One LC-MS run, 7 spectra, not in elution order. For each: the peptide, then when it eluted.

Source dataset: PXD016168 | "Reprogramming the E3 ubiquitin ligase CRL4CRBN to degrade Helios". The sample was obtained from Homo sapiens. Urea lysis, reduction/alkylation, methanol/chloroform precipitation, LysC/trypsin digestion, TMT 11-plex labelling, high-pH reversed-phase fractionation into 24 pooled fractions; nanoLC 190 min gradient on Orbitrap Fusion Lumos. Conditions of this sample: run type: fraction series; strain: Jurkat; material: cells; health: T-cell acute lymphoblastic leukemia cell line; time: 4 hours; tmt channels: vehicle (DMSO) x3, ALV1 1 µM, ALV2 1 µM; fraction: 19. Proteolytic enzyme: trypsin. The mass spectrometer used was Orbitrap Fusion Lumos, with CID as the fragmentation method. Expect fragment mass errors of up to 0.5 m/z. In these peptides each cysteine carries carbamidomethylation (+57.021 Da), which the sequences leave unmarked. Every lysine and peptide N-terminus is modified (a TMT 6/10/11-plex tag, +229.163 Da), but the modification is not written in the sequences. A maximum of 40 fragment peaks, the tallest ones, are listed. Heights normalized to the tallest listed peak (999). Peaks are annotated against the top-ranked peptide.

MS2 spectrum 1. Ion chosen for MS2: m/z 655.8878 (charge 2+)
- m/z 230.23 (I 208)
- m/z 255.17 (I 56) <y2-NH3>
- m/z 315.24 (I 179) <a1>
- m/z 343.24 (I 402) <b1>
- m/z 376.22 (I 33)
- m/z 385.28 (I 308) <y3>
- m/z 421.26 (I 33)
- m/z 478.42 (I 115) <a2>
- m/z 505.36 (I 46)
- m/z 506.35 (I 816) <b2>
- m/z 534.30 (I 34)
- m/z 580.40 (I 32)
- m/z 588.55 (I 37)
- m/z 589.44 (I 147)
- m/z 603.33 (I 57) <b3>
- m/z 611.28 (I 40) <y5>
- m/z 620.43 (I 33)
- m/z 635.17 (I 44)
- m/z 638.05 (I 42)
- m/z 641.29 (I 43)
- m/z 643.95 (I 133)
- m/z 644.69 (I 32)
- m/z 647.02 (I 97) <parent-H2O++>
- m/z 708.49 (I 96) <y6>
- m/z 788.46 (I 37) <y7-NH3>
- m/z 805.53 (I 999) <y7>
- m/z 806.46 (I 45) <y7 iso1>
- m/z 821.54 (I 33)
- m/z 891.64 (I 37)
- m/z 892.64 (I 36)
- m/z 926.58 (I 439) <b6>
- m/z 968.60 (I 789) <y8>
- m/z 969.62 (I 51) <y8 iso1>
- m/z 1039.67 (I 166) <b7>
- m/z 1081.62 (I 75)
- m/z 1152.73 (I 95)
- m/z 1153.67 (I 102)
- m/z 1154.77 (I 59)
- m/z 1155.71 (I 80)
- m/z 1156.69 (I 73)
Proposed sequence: IYPPPELPR, 99%
Elution time: 110.8 minutes

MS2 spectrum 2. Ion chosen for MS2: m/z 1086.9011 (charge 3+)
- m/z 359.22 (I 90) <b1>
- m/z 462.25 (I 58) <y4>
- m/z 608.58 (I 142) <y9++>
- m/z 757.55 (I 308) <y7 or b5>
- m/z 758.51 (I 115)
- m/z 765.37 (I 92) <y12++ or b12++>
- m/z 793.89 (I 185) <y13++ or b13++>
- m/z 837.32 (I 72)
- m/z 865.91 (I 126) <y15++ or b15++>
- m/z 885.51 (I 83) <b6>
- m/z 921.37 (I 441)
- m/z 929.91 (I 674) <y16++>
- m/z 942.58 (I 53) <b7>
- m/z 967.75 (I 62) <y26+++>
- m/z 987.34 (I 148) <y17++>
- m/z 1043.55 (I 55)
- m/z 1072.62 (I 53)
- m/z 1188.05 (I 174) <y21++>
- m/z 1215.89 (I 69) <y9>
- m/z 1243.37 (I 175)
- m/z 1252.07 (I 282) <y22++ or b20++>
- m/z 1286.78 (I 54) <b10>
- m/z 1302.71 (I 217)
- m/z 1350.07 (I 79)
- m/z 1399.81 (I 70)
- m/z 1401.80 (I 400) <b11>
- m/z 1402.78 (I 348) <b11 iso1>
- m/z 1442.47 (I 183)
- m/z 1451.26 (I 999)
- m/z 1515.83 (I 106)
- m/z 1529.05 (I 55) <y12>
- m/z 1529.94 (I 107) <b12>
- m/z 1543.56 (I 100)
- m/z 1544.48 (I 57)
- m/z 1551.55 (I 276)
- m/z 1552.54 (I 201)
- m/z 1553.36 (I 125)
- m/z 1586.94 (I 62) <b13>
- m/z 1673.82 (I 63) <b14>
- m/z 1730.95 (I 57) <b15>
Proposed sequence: EPSITQGNTEDQGSGPSETKPVVSISR, 99%
Elution time: 81.9 minutes

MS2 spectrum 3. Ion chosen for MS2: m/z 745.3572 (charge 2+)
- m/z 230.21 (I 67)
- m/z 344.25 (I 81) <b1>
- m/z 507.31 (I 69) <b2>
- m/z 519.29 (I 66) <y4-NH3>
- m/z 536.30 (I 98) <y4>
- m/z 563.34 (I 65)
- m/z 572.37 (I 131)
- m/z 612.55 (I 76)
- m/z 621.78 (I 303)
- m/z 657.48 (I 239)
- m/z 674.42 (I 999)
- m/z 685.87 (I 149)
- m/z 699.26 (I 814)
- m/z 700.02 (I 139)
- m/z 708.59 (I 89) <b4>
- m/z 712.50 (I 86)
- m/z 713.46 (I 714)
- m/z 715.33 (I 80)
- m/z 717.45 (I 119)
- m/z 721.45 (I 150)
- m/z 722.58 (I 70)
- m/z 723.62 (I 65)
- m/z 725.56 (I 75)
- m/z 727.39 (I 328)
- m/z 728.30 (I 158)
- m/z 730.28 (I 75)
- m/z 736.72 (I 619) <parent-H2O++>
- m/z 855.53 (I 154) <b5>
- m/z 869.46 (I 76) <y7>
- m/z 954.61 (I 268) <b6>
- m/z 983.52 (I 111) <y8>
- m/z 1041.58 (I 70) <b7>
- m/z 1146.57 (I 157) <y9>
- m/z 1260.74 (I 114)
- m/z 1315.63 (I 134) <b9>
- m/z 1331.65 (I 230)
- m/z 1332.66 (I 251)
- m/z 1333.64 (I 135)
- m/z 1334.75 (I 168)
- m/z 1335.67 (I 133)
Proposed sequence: NYNSFVSCNR, 99%
Elution time: 44.8 minutes

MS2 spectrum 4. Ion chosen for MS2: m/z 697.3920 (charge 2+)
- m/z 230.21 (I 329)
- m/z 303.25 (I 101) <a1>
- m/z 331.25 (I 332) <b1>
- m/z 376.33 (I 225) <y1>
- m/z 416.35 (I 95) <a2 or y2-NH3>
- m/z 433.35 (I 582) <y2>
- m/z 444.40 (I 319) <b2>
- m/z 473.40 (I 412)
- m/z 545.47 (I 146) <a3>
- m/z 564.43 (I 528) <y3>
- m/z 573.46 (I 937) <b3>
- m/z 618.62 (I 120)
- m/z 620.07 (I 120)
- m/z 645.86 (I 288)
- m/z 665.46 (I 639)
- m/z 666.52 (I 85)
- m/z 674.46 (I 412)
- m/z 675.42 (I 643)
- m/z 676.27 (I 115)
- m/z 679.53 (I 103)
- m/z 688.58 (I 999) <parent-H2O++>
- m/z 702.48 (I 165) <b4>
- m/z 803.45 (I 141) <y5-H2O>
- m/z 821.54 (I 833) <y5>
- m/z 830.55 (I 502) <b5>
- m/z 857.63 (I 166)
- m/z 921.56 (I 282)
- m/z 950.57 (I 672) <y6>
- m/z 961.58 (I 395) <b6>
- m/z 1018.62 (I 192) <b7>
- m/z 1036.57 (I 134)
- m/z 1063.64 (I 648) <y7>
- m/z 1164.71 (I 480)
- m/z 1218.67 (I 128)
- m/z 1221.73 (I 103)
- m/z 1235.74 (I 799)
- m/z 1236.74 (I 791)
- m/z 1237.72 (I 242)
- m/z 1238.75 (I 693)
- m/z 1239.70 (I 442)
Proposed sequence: TLEEQMGK, 99%
Elution time: 55.4 minutes

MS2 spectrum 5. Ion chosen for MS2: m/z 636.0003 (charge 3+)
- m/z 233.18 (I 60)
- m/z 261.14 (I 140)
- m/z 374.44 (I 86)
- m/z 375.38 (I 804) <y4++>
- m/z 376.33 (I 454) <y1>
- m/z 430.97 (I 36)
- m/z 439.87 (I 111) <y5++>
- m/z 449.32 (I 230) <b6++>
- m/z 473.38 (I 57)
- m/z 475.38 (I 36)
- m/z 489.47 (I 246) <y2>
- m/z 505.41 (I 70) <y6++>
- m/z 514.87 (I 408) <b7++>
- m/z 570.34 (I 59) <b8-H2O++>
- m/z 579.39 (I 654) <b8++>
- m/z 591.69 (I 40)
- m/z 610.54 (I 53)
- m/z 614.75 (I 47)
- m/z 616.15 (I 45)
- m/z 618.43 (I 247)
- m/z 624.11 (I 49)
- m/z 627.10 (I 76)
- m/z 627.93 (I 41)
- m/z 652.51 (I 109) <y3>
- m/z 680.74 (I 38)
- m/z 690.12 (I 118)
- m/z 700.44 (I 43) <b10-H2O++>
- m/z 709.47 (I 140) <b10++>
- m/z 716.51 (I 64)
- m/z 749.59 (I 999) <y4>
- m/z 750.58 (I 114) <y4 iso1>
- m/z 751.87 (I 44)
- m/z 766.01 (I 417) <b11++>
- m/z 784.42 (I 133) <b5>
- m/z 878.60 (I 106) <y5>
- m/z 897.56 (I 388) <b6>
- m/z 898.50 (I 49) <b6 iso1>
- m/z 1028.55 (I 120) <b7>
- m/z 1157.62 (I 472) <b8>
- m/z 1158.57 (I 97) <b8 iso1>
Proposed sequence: GCSSYLMEPYIK, 99%
Elution time: 141.6 minutes

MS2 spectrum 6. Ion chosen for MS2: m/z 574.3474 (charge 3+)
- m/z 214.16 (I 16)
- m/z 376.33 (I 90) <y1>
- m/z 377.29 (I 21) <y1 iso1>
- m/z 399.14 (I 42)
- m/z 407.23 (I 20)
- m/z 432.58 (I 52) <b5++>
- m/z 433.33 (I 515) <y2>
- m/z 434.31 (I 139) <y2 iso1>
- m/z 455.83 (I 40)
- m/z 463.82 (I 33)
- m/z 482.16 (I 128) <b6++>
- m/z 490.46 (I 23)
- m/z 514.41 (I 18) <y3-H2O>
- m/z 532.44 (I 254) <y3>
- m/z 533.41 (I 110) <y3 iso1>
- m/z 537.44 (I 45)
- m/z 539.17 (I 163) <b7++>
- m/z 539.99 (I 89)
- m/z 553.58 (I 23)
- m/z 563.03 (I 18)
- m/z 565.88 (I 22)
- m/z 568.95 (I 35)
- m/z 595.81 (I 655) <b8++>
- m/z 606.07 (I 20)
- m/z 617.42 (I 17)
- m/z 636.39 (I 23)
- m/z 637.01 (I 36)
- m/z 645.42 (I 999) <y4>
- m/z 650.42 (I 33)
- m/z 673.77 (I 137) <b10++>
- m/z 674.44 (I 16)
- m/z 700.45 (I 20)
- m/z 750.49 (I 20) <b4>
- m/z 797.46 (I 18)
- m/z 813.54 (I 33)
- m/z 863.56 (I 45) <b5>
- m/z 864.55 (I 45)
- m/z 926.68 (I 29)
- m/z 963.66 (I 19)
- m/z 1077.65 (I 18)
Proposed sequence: EEYVIVNLVGK, 99%
Elution time: 178.5 minutes

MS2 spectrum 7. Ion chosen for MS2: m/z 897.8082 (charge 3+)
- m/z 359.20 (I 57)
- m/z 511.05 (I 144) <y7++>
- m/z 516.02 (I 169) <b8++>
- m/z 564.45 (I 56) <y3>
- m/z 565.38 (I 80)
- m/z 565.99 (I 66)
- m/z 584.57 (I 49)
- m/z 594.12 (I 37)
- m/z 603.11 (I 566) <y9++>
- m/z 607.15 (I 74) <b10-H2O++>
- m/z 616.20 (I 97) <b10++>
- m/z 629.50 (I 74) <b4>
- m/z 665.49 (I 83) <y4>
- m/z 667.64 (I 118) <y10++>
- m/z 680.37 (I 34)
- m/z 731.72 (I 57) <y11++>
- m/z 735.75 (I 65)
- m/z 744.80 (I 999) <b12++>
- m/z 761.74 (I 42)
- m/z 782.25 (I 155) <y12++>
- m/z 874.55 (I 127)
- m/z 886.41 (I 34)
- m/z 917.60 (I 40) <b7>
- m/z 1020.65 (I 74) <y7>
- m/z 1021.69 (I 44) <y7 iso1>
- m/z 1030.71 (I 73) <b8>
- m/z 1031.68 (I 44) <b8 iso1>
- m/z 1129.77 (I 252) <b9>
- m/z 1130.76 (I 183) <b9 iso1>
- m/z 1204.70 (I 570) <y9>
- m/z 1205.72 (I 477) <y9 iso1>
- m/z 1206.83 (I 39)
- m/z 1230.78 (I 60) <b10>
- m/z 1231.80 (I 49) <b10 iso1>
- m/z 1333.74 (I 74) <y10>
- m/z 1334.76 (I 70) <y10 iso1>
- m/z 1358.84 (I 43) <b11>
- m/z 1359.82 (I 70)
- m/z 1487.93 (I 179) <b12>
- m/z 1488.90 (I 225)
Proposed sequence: SVNVSSNLVTQEPSPEETSTK, 99%
Elution time: 94.8 minutes